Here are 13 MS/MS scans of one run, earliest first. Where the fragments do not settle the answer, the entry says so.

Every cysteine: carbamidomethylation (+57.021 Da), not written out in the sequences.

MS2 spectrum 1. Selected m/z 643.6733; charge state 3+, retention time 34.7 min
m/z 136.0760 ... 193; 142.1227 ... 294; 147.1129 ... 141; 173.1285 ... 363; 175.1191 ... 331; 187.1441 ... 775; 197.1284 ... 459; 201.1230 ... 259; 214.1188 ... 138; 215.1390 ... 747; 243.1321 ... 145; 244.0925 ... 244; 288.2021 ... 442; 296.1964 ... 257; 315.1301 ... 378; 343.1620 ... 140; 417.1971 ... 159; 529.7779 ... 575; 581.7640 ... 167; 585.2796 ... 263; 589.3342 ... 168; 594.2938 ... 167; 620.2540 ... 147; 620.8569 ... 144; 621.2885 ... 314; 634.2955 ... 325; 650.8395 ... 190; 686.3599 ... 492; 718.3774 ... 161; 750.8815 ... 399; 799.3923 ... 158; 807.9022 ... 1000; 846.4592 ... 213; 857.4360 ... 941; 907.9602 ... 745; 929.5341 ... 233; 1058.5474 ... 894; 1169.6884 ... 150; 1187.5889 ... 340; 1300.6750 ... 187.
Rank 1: ITVNEAIEPDKEATEIR with an M+1 precursor 99%
Modifications: none | Share of listed intensity explained: 80% | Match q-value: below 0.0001 | From protein: Glycylpeptide N-tetradecanoyltransferase (PSYICH_LOCUS3245, A0A9P0CL48) | Taxon: Psylliodes chrysocephalus | Measured neutral mass: 1927.998 Da (M+1 peak)
Peak labels: TV-28 internal (173.1285) | y1 (175.1191) | a2 (187.1441) | b2-18 (197.1284) | TV internal (201.1230) | VN internal (214.1188) | b2 (215.1390) | IE internal (243.1321) | NE internal (244.0925) | y2 (288.2021) | b3-18 (296.1964) | NEA internal (315.1301) | VNE internal (343.1620) | y9(2+) (529.7779) | y5 (589.3342) | y10(2+) (594.2938) | y11(2+) (650.8395) | y12(2+) (686.3599) | y6 (718.3774) | y13(2+) (750.8815) | y14-17(2+) (799.3923) | y14(2+) (807.9022) | y15(2+) (857.4360) | y16(2+) (907.9602) | y9 (1058.5474) | y10 (1187.5889) | y11 (1300.6750)

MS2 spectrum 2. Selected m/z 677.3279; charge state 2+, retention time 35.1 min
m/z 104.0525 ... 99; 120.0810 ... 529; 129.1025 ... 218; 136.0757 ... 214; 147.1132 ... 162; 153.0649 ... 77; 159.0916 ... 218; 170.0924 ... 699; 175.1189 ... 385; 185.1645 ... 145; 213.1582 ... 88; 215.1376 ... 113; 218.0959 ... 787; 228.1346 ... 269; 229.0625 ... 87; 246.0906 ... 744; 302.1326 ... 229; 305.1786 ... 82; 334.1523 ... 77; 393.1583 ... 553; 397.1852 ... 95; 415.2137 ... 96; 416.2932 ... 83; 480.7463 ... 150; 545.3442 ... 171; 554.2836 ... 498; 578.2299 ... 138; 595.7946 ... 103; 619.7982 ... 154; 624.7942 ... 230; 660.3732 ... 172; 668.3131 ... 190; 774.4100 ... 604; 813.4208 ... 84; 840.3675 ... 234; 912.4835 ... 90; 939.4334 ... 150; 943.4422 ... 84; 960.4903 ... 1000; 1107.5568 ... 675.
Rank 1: NMFWNDELKR with an M+1 precursor 99%
Modifications: none | Share of listed intensity explained: 67% | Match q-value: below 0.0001 | From protein: Chitin-binding type-2 domain-containing protein (PSYICH_LOCUS1434, A0A9P0G202) | Taxon: Psylliodes chrysocephalus | Measured neutral mass: 1352.641 Da (M+1 peak)
Peak labels: Imm-M (104.0525) | Imm-F (120.0810) | Imm-W (159.0916) | y1 (175.1189) | a2 (218.0959) | b2-17 (229.0625) | b2 (246.0906) | FW internal (334.1523) | b3 (393.1583) | y3 (416.2932) | y7(2+) (480.7463) | y4 (545.3442) | y8(2+) (554.2836) | y9(2+) (619.7982) | y5 (660.3732) | precursor-17(2+) (668.3131) | y6 (774.4100) | y7 (960.4903) | y8 (1107.5568)

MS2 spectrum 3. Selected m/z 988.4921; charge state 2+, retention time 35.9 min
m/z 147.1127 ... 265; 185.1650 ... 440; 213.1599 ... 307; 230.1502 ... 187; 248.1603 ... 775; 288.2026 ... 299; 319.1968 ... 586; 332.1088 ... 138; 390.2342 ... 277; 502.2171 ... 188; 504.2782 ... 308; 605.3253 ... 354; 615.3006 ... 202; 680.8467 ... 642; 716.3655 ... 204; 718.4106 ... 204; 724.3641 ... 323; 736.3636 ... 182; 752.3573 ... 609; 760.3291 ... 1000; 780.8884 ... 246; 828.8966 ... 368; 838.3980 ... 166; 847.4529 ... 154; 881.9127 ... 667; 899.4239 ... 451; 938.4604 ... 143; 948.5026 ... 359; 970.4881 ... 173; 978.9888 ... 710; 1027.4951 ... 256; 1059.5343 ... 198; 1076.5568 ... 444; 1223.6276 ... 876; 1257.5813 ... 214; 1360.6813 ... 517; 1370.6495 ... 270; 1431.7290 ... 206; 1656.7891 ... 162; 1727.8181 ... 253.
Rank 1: VISDEAHFQTELTNAATK with an M+1 precursor 99%
Modifications: none | Share of listed intensity explained: 88% | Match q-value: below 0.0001 | From protein: Thioredoxin-like protein 1 (PSYICH_LOCUS8621, A0A9P0D274) | Taxon: Psylliodes chrysocephalus | Measured neutral mass: 1974.970 Da (M+1 peak)
Peak labels: y1 (147.1127) | a2 (185.1650) | b2 (213.1599) | y2-18 (230.1502) | y2 (248.1603) | y3 (319.1968) | SDE internal (332.1088) | y4 (390.2342) | y5 (504.2782) | y6 (605.3253) | b6 (615.3006) | y12(2+) (680.8467) | y13(2+) (716.3655) | y7 (718.4106) | a7 (724.3641) | b13(2+) (736.3636) | b7 (752.3573) | y14(2+) (780.8884) | b15(2+) (828.8966) | y15(2+) (838.3980) | y8 (847.4529) | y16(2+) (881.9127) | b8 (899.4239) | y17(2+) (938.4604) | y9 (948.5026) | precursor-18(2+) (978.9888) | b9 (1027.4951) | y10-17 (1059.5343) | y10 (1076.5568) | y11 (1223.6276) | b11 (1257.5813) | y12 (1360.6813) | b12 (1370.6495) | y13 (1431.7290) | b15 (1656.7891) | b16 (1727.8181)

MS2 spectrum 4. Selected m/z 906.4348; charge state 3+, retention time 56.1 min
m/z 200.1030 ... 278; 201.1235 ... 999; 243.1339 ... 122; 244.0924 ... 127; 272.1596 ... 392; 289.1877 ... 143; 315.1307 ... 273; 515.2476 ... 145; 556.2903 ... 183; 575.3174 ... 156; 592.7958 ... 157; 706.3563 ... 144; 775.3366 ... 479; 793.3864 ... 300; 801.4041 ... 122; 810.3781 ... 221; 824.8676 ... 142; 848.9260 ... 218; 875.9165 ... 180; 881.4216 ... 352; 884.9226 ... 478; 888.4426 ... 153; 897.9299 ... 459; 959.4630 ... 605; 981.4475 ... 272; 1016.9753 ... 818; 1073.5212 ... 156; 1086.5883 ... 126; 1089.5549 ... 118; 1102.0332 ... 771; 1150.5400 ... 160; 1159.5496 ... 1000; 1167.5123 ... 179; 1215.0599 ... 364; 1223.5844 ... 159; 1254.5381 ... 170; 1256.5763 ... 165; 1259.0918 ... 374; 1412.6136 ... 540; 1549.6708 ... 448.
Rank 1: SLAQN(+0.98)GIDGVLVHGTSGEGMSMTVAER 98%
Modifications: deamidation on N5 | Mass error: +1.1 ppm | Share of listed intensity explained: 79% | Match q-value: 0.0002 | From protein: N-acetylneuraminate lyase (PSYICH_LOCUS7811, A0A9P0CSU4) | Taxon: Psylliodes chrysocephalus | Measured neutral mass: 2716.283 Da
Peak labels: AQ internal (200.1030) | b2 (201.1235) | QN(+0.98) internal (244.0924) | b3 (272.1596) | AQN(+0.98) internal (315.1307) | b5 (515.2476) | y5 (575.3174) | y6 (706.3563) | y15(2+) (775.3366) | y7 (793.3864) | y16(2+) (824.8676) | y17(2+) (881.4216) | b19-18(2+) (888.4426) | y19(2+) (959.4630) | y9 (981.4475) | y20(2+) (1016.9753) | y21(2+) (1073.5212) | y22(2+) (1102.0332) | y23-18(2+) (1150.5400) | y23(2+) (1159.5496) | y11 (1167.5123) | y24-17(2+) (1215.0599) | y24(2+) (1223.5844) | y12 (1254.5381) | y25(2+) (1259.0918) | y14 (1412.6136) | y15 (1549.6708)

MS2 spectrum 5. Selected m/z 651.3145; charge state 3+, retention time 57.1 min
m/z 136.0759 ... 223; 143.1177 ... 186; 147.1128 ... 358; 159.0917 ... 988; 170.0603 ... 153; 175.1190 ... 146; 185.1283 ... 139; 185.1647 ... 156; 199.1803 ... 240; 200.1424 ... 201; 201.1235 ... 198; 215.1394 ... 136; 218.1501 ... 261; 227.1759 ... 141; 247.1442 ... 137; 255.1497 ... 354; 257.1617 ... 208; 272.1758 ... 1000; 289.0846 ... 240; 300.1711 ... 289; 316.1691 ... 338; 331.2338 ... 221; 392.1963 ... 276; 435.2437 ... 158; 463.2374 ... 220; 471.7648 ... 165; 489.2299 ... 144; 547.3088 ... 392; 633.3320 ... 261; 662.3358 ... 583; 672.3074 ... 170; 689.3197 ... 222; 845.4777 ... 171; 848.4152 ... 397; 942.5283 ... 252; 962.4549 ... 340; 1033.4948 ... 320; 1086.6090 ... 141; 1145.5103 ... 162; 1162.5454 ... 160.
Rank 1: WISTSNVEANWDTDLAK with an M+2 precursor 99%
Modifications: none | Share of listed intensity explained: 56% | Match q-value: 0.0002 | From protein: Uncharacterized protein (PSYICH_LOCUS14928, A0A9P0GMS7) | Taxon: Psylliodes chrysocephalus | Measured neutral mass: 1950.922 Da (M+2 peak)
Peak labels: y1 (147.1128) | Imm-W (159.0917) | LA internal (185.1283) | y2-17 (201.1235) | y2 (218.1501) | a2 (272.1758) | b2 (300.1711) | y3 (331.2338) | y5 (547.3088) | y6 (662.3358) | b6 (689.3197) | y7 (848.4152) | y8 (962.4549) | y9 (1033.4948) | y10-17 (1145.5103) | y10 (1162.5454)

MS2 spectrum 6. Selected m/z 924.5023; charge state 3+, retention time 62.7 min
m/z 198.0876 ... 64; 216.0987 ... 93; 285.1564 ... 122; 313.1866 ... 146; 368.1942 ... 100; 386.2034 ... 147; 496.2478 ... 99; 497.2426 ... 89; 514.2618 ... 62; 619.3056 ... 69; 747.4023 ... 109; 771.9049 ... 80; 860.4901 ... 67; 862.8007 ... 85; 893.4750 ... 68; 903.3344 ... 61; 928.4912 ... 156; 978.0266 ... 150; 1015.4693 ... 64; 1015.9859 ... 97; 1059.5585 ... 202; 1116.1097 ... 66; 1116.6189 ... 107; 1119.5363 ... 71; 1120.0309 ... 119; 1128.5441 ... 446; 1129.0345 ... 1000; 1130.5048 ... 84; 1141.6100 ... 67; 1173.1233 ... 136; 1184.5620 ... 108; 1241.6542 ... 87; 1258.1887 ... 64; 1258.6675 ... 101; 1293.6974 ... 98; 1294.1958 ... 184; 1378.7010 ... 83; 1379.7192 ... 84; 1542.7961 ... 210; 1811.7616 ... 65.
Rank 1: AIAGLNLYVANKPDEIDIIKEEVSR with an M+1 precursor 95%; or AIAGLN(+0.98)LYVANKPDEIDIIKEEVSR 5%
Modifications: none | Share of listed intensity explained: 39% | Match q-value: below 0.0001 | From protein: Eukaryotic translation initiation factor 5B (PSYICH_LOCUS5341, A0A9P0GBQ5) | Taxon: Psylliodes chrysocephalus | Measured neutral mass: 2770.485 Da (M+1 peak)
Peak labels (best match): GLN internal (285.1564) | b4 (313.1866) | y5 (619.3056) | y6 (747.4023) | y13(2+) (771.9049) | y7 (860.4901) | y23(3+) (862.8007) | y16(2+) (928.4912) | y17(2+) (978.0266) | y18(2+) (1059.5585) | y19(2+) (1116.1097) | y19(2+) iso1 (1116.6189) | y20(2+) (1173.1233) | y22(2+) (1258.1887) | y23(2+) (1293.6974) | y23(2+) iso1 (1294.1958) | y13 (1542.7961)

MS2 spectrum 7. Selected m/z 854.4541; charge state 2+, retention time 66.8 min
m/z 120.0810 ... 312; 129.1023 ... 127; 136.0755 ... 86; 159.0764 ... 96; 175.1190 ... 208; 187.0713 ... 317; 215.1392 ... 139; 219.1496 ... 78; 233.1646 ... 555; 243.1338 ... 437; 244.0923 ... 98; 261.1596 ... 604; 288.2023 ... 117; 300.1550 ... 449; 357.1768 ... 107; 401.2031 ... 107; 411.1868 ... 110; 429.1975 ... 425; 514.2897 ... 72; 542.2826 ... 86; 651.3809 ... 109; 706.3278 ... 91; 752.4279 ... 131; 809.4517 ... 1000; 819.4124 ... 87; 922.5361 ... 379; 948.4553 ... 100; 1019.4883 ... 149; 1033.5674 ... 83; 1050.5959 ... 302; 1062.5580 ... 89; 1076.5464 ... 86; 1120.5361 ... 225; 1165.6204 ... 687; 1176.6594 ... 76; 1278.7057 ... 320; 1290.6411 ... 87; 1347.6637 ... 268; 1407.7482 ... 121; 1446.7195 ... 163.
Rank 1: GELEIDQIGTSYILR with an M+1 precursor 99%
Modifications: none | Share of listed intensity explained: 66% | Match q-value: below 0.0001 | From protein: Vitellogenin domain-containing protein (PSYICH_LOCUS4632, A0A9P0G871) | Taxon: Psylliodes chrysocephalus | Measured neutral mass: 1706.894 Da (M+1 peak)
Peak labels: Imm-Y (136.0755) | a2 (159.0764) | y1 (175.1190) | b2 (187.0713) | EL-28 internal (215.1392) | EL internal (243.1338) | DQ internal (244.0923) | y2 (288.2023) | b3 (300.1550) | IDQ internal (357.1768) | a4 (401.2031) | b4-18 (411.1868) | b4 (429.1975) | a5 (514.2897) | b5 (542.2826) | y5 (651.3809) | y6 (752.4279) | y7 (809.4517) | y8 (922.5361) | y9-17 (1033.5674) | y9 (1050.5959) | y10 (1165.6204) | y11 (1278.7057) | y12 (1407.7482)

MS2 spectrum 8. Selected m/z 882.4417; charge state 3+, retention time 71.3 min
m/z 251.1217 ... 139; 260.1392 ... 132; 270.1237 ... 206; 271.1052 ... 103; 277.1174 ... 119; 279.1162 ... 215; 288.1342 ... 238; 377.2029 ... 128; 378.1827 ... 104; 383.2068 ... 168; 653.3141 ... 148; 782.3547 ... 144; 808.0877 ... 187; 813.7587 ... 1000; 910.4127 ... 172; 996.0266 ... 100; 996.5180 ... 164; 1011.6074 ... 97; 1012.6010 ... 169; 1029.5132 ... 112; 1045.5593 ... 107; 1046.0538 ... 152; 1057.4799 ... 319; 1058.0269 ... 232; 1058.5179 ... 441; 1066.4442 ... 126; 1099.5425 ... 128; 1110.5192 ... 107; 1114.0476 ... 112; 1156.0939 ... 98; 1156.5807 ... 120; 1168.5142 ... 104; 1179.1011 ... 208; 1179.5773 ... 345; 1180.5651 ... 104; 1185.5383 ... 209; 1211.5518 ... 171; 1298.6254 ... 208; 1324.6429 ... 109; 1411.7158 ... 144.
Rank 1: WTLEGPQGHNILLQFQEFETEK with an M+1 precursor 99%
Modifications: none | Share of listed intensity explained: 42% | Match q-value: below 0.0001 | From protein: Uncharacterized protein (PSYICH_LOCUS8387, A0A9P0D1C8) | Taxon: Psylliodes chrysocephalus | Measured neutral mass: 2644.303 Da (M+1 peak)
Peak labels: a2 (260.1392) | b2-18 (270.1237) | EF internal (277.1174) | b2 (288.1342) | y3 (377.2029) | b3-18 (383.2068) | y5 (653.3141) | y6 (782.3547) | y7 (910.4127) | y17(2+) (1029.5132) | y8 (1057.4799) | y18(2+) (1058.0269) | y19-17(2+) (1114.0476) | y9-17 (1168.5142) | y20(2+) (1179.1011) | y9 (1185.5383) | y10 (1298.6254) | y11 (1411.7158)

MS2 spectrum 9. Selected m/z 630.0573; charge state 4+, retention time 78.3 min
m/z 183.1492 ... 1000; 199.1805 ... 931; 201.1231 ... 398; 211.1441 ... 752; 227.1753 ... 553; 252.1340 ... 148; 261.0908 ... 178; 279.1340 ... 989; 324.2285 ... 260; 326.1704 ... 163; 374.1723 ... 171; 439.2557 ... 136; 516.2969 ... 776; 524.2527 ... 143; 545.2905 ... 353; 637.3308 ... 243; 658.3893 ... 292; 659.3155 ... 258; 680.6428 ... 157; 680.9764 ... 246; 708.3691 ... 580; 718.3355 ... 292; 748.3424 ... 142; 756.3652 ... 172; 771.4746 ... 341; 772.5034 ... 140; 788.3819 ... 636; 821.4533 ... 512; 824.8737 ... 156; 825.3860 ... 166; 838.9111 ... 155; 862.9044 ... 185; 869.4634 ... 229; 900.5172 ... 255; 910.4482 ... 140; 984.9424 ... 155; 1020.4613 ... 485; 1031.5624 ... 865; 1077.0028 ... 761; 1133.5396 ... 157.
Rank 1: GPPILAEDYLDIQGQPINPWSR with a calcium ion in place of two protons (+37.947 Da); the site is not settled 40%
Measured neutral mass: 2516.200 Da
Peak labels: b3 (252.1340) | y14(2+) (862.9044) | y7 (869.4634) | y16(2+) (984.9424) | y17(2+) (1020.4613) | y18(2+) (1077.0028) | y19(2+) (1133.5396)

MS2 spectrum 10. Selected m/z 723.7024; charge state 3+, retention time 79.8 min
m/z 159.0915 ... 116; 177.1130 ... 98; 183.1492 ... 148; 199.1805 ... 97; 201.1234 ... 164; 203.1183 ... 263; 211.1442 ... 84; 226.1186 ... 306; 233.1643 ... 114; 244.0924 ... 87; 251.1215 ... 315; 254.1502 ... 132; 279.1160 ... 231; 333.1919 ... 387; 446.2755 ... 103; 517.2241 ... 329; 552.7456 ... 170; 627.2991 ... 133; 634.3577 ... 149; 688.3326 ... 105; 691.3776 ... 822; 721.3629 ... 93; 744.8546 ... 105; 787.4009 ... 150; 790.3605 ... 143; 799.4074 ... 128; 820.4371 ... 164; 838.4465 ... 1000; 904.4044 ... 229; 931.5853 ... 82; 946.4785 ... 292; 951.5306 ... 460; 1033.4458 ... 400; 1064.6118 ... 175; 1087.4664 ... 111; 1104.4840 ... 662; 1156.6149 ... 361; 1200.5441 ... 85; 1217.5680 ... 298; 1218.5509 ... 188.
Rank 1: LPGTEEYNEALLFGSTLWK with an M+1 precursor 95%
Modifications: none | Share of listed intensity explained: 61% | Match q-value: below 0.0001 | From protein: formyltetrahydrofolate dehydrogenase (PSYICH_LOCUS9566, A0A9P0CWH4) | Taxon: Psylliodes chrysocephalus | Measured neutral mass: 2168.085 Da (M+1 peak)
Peak labels: Imm-W (159.0915) | a2 (183.1492) | b2 (211.1442) | NE internal (244.0924) | y2 (333.1919) | y3 (446.2755) | b6 (627.2991) | y5 (634.3577) | y6 (691.3776) | b7 (790.3605) | y7-18 (820.4371) | y7 (838.4465) | b8 (904.4044) | y8 (951.5306) | b9 (1033.4458) | y9 (1064.6118) | b10-17 (1087.4664) | b10 (1104.4840) | b11-17 (1200.5441) | b11 (1217.5680)

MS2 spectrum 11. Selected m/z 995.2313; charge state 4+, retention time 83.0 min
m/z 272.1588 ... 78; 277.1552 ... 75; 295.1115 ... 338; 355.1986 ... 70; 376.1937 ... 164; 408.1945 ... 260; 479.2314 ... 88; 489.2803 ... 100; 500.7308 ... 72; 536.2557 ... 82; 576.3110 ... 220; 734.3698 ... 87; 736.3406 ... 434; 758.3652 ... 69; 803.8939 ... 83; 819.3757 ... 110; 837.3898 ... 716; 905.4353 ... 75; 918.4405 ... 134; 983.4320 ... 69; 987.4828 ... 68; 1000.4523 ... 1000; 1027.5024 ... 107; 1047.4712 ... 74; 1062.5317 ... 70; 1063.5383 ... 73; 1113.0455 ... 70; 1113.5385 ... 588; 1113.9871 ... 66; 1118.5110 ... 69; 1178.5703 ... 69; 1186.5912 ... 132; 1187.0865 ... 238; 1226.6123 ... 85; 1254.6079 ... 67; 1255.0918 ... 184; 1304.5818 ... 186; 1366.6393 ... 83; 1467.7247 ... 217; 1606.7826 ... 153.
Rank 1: MYLAGPDAVEAADWLFTANVDKEPGSIIYTCSLNSR with an M+3 precursor 98%
Modifications: only the fixed ones | Share of listed intensity explained: 85% | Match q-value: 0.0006 | From protein: Sarcosine dehydrogenase (PSYICH_LOCUS4877, A0A9P0GBV2) | Taxon: Psylliodes chrysocephalus | Measured neutral mass: 3976.896 Da (M+3 peak)
Peak labels: YL internal (277.1552) | b2 (295.1115) | KEP internal (355.1986) | y3 (376.1937) | b3 (408.1945) | b4 (479.2314) | y4 (489.2803) | y8(2+) (500.7308) | b5 (536.2557) | y5 (576.3110) | y13(2+) (734.3698) | y6 (736.3406) | b8 (819.3757) | y7 (837.3898) | b9 (918.4405) | y8-17 (983.4320) | y8 (1000.4523) | b10 (1047.4712) | y19(2+) (1062.5317) | y20(2+) (1113.0455) | y9 (1113.5385) | b11 (1118.5110) | y21(2+) (1186.5912) | y21(2+) iso1 (1187.0865) | y10 (1226.6123) | b23(2+) (1254.6079) | b13 (1304.5818) | b26-17(2+) (1366.6393) | y13 (1467.7247)

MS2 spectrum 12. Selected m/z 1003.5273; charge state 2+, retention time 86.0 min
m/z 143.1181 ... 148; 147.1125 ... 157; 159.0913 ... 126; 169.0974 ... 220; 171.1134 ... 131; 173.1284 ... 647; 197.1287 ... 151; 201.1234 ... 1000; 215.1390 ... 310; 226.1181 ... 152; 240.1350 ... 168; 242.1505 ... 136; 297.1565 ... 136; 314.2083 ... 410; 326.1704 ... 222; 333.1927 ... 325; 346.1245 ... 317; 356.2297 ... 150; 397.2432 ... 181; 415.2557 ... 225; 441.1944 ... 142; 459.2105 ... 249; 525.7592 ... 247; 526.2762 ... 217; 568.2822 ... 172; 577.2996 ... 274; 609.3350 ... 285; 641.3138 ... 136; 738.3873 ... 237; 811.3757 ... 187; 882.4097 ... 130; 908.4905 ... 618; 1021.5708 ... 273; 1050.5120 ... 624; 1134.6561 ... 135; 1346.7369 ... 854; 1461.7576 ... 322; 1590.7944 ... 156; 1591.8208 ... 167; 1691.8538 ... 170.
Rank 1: SLLTEDPDLIGLEYLWK with an M+1 precursor 99%
Modifications: none | Share of listed intensity explained: 71% | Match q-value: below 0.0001 | From protein: ubiquitinyl hydrolase 1 (PSYICH_LOCUS11380, A0A9P0D6B1) | Taxon: Psylliodes chrysocephalus | Measured neutral mass: 2005.040 Da (M+1 peak)
Peak labels: IG-28 internal (143.1181) | y1 (147.1125) | Imm-W (159.0913) | IG internal (171.1134) | a2 (173.1284) | LT-18 internal (197.1287) | b2 (201.1234) | LT internal (215.1390) | b3 (314.2083) | PDL internal (326.1704) | y2 (333.1927) | TED internal (346.1245) | b4-18 (397.2432) | b4 (415.2557) | LTED internal (459.2105) | y4 (609.3350) | b6-18 (641.3138) | y5 (738.3873) | y7 (908.4905) | y8 (1021.5708) | y9 (1134.6561) | y11 (1346.7369) | y12 (1461.7576) | y13 (1590.7944) | y14 (1691.8538)

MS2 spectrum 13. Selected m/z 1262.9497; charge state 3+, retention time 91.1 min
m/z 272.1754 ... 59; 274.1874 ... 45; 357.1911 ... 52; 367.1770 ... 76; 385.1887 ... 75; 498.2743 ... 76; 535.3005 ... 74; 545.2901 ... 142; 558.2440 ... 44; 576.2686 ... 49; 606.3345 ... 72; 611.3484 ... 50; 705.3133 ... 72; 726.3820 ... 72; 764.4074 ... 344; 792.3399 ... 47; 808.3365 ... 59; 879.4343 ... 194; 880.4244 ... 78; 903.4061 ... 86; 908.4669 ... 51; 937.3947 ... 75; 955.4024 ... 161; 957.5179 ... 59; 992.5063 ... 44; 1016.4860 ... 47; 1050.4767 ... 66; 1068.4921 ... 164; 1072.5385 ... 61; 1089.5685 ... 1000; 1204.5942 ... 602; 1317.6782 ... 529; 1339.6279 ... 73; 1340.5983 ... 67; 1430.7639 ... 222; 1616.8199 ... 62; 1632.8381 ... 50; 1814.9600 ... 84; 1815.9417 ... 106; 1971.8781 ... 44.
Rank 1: FIGEEESYIN(+0.98)GVSELTNSPTWIIDPIDGTANFVR with an M+2 precursor 60%; or FIGEEESYINGVSELTN(+0.98)SPTWIIDPIDGTANFVR with an M+2 precursor 20%; or FIGEEESYINGVSELTNSPTWIIDPIDGTANFVR with an M+3 precursor 10%
From protein: Inositol-1-monophosphatase (PSYICH_LOCUS10373, A0A9P0D358) | Taxon: Psylliodes chrysocephalus | Measured neutral mass: 3785.827 Da (M+2 peak)
Peak labels (best match): y2 (274.1874) | PTW-18 internal (367.1770) | PTW internal (385.1887) | PTWI internal (498.2743) | y4 (535.3005) | y10(2+) (545.2901) | b5 (576.2686) | y5 (606.3345) | b6 (705.3133) | PTWIID internal (726.3820) | y7 (764.4074) | b7 (792.3399) | y8 (879.4343) | b8-18 (937.3947) | b8 (955.4024) | y9 (992.5063) | b9-18 (1050.4767) | b9 (1068.4921) | y10-17 (1072.5385) | y10 (1089.5685) | y11 (1204.5942) | y12 (1317.6782) | b12 (1339.6279) | y13 (1430.7639) | y14 (1616.8199) | y16 (1814.9600)

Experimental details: The sample analysed here came from Psylliodes chrysocephalus. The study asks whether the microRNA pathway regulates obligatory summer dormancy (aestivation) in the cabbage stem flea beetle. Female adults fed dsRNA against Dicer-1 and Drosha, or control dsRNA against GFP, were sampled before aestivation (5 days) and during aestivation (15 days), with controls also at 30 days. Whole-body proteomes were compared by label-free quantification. Sample details: material: whole body, adult females (pool of 4). Proteins were proteolysed with trypsin. Fragmentation: HCD; instrument: Q Exactive.